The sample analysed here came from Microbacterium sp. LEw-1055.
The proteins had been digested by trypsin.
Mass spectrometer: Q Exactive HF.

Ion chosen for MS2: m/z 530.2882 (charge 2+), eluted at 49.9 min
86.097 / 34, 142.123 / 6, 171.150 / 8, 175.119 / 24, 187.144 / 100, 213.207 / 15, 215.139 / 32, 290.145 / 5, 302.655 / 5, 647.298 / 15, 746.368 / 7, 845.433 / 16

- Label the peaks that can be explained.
  y1 +R	175.119
y2 +D	290.145
y5 +EVE	647.298
y6 +V	746.368
y7 +V	845.433
b2 +TI	215.139
a2	187.144
Imm-L/I	86.097

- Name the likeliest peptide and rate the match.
  * TIVVEVEDR - 0.99